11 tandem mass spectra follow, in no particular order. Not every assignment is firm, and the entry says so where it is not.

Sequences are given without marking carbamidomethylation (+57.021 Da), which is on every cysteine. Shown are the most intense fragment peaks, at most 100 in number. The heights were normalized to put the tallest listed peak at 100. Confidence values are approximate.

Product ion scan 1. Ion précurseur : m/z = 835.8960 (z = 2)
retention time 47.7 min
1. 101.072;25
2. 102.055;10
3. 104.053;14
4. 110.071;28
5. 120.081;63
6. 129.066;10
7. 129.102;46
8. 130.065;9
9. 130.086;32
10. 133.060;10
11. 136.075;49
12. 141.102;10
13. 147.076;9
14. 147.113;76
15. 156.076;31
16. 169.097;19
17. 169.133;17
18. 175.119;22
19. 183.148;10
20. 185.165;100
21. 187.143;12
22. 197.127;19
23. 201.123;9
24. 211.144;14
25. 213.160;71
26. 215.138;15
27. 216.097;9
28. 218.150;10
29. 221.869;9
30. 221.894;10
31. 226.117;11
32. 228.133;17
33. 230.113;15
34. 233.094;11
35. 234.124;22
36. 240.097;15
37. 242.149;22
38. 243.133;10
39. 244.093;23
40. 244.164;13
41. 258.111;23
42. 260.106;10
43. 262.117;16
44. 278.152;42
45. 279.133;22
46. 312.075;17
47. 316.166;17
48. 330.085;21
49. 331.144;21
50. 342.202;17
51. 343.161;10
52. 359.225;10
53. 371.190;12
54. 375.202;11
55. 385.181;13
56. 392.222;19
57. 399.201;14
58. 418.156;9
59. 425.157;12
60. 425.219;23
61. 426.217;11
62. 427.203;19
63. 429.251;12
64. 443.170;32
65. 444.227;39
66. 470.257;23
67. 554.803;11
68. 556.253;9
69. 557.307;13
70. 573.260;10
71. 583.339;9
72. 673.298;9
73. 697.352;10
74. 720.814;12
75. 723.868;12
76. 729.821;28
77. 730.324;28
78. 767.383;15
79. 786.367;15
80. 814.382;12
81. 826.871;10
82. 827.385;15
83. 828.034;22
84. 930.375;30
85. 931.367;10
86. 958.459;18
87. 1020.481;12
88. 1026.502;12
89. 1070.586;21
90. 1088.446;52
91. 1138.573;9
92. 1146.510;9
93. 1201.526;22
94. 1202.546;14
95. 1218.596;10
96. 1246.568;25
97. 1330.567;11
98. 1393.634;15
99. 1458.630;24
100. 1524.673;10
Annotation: 185.165 a2, 147.113 y1, 213.160 b2, 120.081 immonium F, 1088.446 y9, 129.102 y1-H2O, 278.152 y2, 130.086 y1-NH3, 930.375 y7, 730.324 y12++ 13C, 729.821 y12++, 1246.568 b11, 101.072 immonium Q, 1458.630 y12, 470.257 b4, 425.219 y3, 1201.526 y10, 342.202 b3, 827.385 prec-NH3++, 786.367 y13++, 1393.634 b12, 104.053 immonium M, 720.814 y12-H2O++, 371.190 int. IEQ, 1524.673 b13, 102.055 immonium E, 583.339 b5, 673.298 y5
Candidate peptides: {"VIEQLGTPCPEFMK plus a sodium ion in place of a proton (+21.982 Da), site not determined": "90%"}

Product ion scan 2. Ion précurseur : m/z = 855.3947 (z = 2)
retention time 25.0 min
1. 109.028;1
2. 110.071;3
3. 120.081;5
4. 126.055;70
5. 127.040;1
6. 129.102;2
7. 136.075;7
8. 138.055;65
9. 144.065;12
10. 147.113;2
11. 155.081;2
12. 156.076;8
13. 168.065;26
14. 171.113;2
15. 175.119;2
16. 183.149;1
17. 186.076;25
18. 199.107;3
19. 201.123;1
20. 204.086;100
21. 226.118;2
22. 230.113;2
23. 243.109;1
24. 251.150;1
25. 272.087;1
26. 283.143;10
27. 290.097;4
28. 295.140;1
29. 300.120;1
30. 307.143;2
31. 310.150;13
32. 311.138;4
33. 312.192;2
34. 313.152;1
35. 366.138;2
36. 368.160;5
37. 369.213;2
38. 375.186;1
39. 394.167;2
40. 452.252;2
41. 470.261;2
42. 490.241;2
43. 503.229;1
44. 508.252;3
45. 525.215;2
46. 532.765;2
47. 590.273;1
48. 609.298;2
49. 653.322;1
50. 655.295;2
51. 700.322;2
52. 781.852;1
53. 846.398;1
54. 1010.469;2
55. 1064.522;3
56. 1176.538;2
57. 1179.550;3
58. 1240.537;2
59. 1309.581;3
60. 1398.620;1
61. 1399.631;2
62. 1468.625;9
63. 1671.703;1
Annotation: 310.150 y3, 156.076 y1, 508.252 y5, 199.107 b2, 110.071 immonium H, 470.261 b5, 1240.537 y12, 171.113 a2, 369.213 b4, 452.252 b5-H2O, 490.241 y5-H2O, 609.298 y6, 1176.538 y12-CH4SO, 312.192 b3, 846.398 prec-H2O++, 1398.620 y14
Candidate peptides: {"TPIGTPAM(+15.99)NMATPTPGH": "45%", "TPIGTPAMNM(+15.99)ATPTPGH": "35%", "anything else": "20%"}
Same sequence; the site is what is uncertain.

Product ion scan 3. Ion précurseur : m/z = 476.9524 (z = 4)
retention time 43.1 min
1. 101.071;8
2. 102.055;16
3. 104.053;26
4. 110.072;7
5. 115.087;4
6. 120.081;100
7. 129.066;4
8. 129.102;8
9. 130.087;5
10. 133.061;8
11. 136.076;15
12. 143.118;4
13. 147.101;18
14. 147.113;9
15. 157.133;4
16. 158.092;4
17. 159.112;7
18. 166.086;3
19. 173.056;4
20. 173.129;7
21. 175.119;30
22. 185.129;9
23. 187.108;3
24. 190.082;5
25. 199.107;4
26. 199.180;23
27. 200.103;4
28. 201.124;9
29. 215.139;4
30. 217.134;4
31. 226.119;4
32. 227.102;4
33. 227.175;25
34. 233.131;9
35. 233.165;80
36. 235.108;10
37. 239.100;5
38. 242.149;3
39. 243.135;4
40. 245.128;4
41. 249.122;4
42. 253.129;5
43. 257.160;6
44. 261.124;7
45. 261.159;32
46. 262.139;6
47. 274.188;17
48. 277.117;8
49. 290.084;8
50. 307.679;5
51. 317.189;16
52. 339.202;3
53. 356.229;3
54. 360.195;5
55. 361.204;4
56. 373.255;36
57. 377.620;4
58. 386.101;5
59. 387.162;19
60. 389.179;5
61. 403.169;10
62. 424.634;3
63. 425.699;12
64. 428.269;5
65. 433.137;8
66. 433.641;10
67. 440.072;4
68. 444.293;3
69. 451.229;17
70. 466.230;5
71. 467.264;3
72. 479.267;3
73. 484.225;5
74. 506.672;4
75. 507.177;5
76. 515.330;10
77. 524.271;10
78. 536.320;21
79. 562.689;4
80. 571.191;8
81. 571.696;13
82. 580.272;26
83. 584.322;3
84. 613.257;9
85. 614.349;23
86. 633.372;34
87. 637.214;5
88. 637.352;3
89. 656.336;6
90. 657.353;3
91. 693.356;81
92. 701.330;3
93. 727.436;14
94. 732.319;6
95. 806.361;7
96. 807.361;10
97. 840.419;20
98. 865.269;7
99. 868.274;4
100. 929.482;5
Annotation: 120.081 immonium F, 373.255 y3, 633.372 y5, 175.119 y1, 104.053 immonium M, 536.320 y4, 387.162 b3, 274.188 y2, 102.055 immonium E, 317.189 y5++, 136.076 immonium Y, 433.137 b7++, 571.191 b9++, 101.071 immonium Q, 865.269 b7, 257.160 y2-NH3, 507.177 b8++ 13C, 506.672 b8++, 158.092 y1-NH3, 356.229 y3-NH3
Candidate peptides: {"DRDPEAQFEMPYVVR plus an iron(III) ion in place of three protons (+52.911 Da), site not determined": "90%"}
Organism: Homo sapiens

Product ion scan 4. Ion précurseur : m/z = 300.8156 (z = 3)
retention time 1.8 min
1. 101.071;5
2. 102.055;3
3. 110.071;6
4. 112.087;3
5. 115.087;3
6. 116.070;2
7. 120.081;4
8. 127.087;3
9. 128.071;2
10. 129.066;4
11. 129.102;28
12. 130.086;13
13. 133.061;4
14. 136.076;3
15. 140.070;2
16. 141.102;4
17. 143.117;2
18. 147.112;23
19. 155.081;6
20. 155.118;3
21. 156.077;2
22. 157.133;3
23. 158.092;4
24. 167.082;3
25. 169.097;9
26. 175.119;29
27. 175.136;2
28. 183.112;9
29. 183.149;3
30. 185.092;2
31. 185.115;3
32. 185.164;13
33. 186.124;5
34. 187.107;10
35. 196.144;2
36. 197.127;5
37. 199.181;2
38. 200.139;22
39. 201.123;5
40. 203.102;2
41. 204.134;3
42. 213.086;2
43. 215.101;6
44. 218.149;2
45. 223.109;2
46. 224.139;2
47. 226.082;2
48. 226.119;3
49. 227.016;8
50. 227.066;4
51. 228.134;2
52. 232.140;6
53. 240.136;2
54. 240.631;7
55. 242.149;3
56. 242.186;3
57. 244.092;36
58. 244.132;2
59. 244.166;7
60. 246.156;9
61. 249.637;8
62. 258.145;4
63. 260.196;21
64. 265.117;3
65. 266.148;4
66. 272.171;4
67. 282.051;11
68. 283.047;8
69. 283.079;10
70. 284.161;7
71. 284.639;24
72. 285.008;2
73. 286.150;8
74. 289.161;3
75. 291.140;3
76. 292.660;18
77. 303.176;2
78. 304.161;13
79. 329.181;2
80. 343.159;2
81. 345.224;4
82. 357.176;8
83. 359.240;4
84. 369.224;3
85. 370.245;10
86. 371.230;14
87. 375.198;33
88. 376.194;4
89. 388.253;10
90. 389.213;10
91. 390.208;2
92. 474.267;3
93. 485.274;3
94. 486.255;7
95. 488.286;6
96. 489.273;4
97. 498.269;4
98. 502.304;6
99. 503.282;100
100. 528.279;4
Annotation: nothing assigned
Candidate peptides: not identified

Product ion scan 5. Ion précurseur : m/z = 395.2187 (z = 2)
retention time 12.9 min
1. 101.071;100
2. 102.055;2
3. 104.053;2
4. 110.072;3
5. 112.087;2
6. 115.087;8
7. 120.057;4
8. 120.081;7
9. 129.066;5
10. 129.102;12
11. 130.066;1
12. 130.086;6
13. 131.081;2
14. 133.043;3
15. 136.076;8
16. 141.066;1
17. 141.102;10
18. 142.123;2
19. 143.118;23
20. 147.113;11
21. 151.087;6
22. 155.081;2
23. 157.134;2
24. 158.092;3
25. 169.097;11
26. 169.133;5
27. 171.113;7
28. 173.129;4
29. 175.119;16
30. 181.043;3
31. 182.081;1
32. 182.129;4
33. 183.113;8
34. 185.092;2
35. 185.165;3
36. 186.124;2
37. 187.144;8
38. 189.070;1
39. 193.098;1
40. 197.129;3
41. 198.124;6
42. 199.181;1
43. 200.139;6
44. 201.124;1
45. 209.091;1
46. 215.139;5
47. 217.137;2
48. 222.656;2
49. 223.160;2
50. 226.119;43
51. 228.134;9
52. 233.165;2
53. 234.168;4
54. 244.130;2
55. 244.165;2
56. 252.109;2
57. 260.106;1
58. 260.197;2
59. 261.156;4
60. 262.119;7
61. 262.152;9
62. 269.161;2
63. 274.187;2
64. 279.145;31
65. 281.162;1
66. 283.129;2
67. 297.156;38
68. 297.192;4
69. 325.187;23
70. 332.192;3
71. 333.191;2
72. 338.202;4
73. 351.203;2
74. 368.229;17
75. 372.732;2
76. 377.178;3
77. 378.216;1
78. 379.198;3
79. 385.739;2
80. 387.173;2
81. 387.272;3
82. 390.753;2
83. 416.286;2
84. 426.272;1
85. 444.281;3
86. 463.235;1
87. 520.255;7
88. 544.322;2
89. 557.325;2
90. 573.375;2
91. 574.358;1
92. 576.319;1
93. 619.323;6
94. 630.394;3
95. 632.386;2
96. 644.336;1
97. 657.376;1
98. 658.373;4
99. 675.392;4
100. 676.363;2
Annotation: 143.118 a2, 129.102 y1-H2O, 147.113 y1, 171.113 b2, 520.255 y5, 619.323 y6, 130.086 y1-NH3, 261.156 y2, 332.192 y3, 104.053 immonium M, 244.130 y2-NH3, 463.235 y4
Candidate peptides: {"GIVGMANK": "90%"}
Precursor mass error: +1.8 ppm
Share of listed intensity explained: 14%
Organism: Homo sapiens

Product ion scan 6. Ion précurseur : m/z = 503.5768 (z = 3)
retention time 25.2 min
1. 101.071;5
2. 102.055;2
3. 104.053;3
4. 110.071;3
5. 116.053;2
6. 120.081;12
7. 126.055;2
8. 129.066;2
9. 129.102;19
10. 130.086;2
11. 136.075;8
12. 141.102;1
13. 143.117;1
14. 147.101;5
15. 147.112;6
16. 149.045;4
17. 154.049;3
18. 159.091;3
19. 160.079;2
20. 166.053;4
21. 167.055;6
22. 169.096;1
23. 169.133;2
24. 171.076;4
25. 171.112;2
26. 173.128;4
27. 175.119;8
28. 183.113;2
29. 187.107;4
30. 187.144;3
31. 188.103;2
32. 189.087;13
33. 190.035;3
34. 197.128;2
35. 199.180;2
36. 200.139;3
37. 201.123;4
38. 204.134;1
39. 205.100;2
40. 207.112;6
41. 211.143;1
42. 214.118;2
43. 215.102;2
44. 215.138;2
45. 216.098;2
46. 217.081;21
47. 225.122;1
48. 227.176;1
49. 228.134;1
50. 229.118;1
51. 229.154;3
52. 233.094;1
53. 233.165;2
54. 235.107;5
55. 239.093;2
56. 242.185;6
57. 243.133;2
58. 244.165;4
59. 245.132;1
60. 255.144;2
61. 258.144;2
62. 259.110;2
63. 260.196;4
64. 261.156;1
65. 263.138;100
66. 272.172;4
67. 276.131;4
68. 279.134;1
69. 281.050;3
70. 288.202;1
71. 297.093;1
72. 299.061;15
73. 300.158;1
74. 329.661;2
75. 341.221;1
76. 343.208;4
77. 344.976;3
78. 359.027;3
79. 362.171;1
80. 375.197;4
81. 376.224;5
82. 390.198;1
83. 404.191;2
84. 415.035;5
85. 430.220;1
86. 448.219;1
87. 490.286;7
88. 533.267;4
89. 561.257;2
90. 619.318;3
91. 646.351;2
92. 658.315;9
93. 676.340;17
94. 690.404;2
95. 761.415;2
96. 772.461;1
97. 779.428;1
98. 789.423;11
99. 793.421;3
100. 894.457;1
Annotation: 120.081 immonium F, 658.315 y6, 175.119 y1, 136.075 immonium Y, 207.112 a2, 101.071 immonium Q, 235.107 b2, 375.197 y3, 329.661 y6++, 102.055 immonium E, 561.257 y5, 188.103 y3++, 448.219 b4
Candidate peptides: {"AYVNFQQPADAER": "35%", "anything else": "65%"}

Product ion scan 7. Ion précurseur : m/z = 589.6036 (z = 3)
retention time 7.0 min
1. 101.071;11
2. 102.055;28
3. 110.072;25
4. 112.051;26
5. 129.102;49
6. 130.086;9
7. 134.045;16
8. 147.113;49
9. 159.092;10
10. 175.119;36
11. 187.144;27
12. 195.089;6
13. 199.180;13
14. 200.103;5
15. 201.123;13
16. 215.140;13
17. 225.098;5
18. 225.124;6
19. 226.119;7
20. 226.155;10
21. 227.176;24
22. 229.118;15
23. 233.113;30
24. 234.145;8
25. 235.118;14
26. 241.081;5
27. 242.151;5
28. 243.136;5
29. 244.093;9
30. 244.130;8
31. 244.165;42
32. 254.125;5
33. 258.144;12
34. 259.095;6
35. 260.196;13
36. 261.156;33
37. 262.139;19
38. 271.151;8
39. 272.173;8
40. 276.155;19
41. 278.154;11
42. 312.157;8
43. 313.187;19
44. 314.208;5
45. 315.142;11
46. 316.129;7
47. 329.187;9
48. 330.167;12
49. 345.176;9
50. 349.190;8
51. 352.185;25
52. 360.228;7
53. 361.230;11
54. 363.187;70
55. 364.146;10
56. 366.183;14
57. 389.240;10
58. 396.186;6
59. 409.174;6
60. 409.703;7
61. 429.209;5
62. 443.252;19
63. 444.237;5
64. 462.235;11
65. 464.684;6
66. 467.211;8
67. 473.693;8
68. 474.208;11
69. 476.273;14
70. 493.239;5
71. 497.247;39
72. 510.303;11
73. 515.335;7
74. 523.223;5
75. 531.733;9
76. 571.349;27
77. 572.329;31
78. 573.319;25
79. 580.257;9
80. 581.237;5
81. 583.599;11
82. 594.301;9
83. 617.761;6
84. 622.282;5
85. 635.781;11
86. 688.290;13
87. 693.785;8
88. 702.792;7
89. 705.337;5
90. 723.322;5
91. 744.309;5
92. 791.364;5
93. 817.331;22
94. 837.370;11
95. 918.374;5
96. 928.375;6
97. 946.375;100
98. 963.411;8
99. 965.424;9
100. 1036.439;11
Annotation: 129.102 y1-H2O, 147.113 y1, 244.165 y2, 497.247 b4, 102.055 immonium E, 110.072 immonium H, 366.183 b6++, 258.144 y5-H2O++, 635.781 y12++, 583.599 prec-H2O+++, 1036.439 y10, 226.155 y2-H2O, 130.086 y1-NH3, 594.301 b5, 531.733 b9++, 271.151 b2, 467.211 b8++, 702.792 b13-H2O++, 409.703 b7++, 617.761 b11++, 523.223 b9-NH3++, 254.125 b2-NH3, 705.337 y7
Candidate peptides: {"NRPEPHSDEN(+0.98)GSTTPK": "90%"}
Precursor mass error: +1.3 ppm
Share of listed intensity explained: 26%
Organism: Homo sapiens

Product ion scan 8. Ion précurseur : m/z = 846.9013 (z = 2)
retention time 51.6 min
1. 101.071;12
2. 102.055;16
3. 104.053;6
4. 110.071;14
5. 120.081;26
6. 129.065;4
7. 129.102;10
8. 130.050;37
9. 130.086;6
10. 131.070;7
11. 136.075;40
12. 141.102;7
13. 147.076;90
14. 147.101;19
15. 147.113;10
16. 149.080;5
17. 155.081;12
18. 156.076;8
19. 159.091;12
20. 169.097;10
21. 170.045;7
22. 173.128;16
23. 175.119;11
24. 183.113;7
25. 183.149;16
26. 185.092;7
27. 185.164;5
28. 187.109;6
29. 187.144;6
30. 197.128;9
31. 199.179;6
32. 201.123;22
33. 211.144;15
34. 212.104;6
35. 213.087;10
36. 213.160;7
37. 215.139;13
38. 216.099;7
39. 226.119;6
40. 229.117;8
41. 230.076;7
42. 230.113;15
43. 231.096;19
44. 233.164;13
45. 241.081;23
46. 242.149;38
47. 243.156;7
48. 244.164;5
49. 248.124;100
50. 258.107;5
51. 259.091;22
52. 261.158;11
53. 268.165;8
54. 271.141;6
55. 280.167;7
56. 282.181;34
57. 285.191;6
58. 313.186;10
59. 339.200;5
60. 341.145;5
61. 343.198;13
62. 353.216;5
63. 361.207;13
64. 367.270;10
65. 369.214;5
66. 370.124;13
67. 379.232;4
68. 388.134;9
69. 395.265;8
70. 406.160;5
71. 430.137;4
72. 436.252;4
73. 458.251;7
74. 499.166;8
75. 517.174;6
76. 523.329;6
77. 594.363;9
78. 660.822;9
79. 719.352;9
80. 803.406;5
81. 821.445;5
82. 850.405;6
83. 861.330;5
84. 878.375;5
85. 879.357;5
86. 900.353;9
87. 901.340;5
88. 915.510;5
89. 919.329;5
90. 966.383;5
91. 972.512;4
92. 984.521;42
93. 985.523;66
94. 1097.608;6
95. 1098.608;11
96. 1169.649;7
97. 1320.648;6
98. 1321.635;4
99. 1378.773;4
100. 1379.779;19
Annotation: 248.124 y2, 147.076 y1, 130.050 y1-NH3, 120.081 immonium F, 241.081 b2-H2O, 259.091 b2, 231.096 a2, 102.055 a1, 230.113 y2-H2O, 370.124 b3-H2O, 343.198 y3-H2O, 361.207 y3, 101.071 immonium Q, 388.134 b3, 499.166 b4-H2O, 268.165 int. GPL, 517.174 b4, 915.510 y9, 919.329 b8-NH3, 861.330 b7-H2O, 369.214 int. TGPL, 406.160 int. EEF, 129.065 y1-H2O
Candidate peptides: {"EEEEFNTGPLSVLTQ": "99%"}
Precursor mass error: -0.6 ppm
Share of listed intensity explained: 36%
Organism: Homo sapiens

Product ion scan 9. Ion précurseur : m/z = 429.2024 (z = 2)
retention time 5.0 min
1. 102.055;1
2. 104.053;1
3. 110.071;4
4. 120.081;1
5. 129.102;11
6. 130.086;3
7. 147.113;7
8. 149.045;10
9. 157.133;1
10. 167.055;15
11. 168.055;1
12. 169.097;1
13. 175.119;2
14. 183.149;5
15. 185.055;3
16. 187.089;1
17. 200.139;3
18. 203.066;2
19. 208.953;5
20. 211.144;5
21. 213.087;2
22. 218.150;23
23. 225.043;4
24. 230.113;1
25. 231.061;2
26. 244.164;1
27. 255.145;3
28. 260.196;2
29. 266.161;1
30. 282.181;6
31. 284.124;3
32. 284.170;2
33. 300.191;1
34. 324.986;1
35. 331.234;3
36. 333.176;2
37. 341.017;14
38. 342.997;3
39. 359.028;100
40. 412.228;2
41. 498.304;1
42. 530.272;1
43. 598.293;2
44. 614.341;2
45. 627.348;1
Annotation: 129.102 y1-H2O, 147.113 y1, 110.071 immonium H, 130.086 y1-NH3, 231.061 b2, 203.066 a2, 284.170 y2, 627.348 y5, 498.304 y4, 102.055 immonium E, 266.161 y2-H2O
Candidate peptides: {"DDETLHK": "75%", "anything else": "25%"}

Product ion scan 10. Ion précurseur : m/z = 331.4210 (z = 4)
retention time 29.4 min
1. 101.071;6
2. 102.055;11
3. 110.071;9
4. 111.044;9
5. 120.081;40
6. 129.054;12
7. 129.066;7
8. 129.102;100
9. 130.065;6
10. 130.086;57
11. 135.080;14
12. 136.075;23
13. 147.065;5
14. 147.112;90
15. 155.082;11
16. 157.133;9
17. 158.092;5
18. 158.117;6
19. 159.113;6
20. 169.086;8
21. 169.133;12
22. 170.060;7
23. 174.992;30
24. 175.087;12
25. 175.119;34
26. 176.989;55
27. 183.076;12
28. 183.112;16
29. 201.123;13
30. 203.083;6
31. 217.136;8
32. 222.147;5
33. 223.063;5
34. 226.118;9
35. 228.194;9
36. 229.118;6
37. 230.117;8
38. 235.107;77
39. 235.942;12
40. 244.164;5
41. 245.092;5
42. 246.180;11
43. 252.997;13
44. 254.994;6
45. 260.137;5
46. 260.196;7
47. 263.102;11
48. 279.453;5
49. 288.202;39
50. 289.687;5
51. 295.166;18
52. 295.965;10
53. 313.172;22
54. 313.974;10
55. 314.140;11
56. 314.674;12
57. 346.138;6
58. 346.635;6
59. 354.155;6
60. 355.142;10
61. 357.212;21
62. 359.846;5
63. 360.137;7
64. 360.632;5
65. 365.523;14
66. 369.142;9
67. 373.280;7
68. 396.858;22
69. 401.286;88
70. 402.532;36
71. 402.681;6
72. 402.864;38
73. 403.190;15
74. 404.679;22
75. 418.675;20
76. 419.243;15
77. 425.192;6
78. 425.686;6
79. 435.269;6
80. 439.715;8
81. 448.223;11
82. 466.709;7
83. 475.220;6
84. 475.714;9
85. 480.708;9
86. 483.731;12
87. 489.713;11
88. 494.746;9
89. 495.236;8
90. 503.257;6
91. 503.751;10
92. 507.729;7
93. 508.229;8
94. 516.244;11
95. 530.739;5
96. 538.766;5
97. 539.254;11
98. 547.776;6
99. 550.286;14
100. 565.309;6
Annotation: 129.102 y1-H2O, 147.112 y1, 130.086 y1-NH3, 357.212 y3-NH3, 201.123 a2, 246.180 y2, 448.223 y7++, 102.055 immonium E, 503.751 y8-NH3++, 439.715 y7-NH3++, 101.071 immonium Q, 229.118 b2, 547.776 y9++, 503.257 y8-H2O++, 538.766 y9-H2O++, 244.164 y4++
Candidate peptides: {"VEAQLQELQVK plus a calcium ion in place of two protons (+37.947 Da), site not determined": "90%"}
Organism: Homo sapiens

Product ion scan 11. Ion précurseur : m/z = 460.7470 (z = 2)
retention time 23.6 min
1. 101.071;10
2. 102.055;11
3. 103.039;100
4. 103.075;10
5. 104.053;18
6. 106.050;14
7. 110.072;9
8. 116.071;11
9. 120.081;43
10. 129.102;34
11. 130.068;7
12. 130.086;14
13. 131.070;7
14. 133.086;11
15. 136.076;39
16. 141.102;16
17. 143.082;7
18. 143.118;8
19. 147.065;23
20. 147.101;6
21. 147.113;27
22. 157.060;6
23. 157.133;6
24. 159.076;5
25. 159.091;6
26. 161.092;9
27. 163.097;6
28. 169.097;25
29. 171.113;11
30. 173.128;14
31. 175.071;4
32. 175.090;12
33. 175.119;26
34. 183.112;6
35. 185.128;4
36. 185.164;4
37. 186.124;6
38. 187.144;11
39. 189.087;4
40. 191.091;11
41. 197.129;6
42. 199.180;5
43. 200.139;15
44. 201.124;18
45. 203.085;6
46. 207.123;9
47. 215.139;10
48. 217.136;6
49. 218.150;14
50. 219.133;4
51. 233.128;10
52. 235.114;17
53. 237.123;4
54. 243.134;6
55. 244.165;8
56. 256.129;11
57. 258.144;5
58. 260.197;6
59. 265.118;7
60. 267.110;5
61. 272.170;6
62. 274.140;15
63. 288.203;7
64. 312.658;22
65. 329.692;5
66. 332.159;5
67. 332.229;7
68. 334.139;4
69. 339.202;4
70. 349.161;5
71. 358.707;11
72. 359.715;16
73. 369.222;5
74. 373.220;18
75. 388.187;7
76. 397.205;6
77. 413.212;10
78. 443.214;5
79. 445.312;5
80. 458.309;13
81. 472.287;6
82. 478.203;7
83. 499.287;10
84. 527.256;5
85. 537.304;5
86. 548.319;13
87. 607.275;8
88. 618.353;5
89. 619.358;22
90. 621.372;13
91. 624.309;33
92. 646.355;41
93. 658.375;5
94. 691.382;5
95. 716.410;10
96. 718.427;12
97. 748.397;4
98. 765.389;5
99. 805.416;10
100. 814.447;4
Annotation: 120.081 immonium F, 646.355 b6, 169.097 b2-NH3, 274.140 y3, 106.050 y1, 102.055 immonium E, 256.129 y3-H2O, 499.287 b5, 186.124 b2, 159.076 y2-H2O, 814.447 b8
Candidate peptides: {"KGEALFPAS selected as M+1": "35%", "SDPYALVR": "15%", "anything else": "50%"}
The evidence is split between these peptides.

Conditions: Species: Homo sapiens. The sample: strain: HEK293T; material: cell lysate; extract: anti-FLAG immunoprecipitate, 3×FLAG peptide eluate; time: 48 h after transfection. Digest: trypsin. Fragmentation was carried out by HCD, with Q Exactive HF as the instrument.